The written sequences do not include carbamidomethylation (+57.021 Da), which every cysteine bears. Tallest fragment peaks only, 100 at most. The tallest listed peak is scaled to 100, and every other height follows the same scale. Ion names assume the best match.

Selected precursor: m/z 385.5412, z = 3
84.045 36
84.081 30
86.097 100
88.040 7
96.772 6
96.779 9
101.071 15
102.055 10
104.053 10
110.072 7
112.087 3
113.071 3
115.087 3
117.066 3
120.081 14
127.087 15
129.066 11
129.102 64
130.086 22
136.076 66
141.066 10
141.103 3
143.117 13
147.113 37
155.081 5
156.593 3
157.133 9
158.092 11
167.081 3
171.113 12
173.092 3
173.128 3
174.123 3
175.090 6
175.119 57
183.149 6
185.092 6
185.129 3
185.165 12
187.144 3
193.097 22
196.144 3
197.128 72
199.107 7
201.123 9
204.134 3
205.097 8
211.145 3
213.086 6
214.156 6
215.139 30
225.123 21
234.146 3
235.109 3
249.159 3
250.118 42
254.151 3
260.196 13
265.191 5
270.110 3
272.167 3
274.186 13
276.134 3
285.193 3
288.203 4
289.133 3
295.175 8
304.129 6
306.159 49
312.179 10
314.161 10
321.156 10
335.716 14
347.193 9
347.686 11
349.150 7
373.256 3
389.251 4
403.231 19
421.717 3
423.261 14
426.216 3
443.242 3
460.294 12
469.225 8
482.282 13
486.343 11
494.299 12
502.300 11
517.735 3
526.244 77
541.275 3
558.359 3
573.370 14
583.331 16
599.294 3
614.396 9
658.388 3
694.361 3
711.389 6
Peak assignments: 84.045 immonium Q-NH3 | 86.097 immonium L/I | 101.071 a1+ | 104.053 immonium M | 110.072 immonium H | 112.087 immonium R-NH3 | 156.593 y2++ | 158.092 y1-NH3+ | 175.119 y1+ | 214.156 a2+ | 225.123 b2-NH3+ | 285.193 a3+ | 295.175 b3-H2O+ | 312.179 y2+ | 347.193 y6-H2O++ | 347.686 y6-NH3++ | 421.717 y7++ | 426.216 b4-H2O+ | 482.282 y4+ | 583.331 y5+ | 694.361 y6-NH3+ | 711.389 y6+
Interpretation: QLAMQTGLHR (confidence 99%)
Error: -0.7 ppm
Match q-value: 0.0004
Precursor neutral mass: 1153.602 Da

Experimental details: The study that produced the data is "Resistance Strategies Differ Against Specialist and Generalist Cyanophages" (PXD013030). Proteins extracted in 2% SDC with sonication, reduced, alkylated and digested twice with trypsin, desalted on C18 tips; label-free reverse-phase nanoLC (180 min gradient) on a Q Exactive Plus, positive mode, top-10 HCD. The sample: organism: Synechococcus; treatment: cyanophage infection. Digestion of the proteins employed trypsin. These are HCD spectra.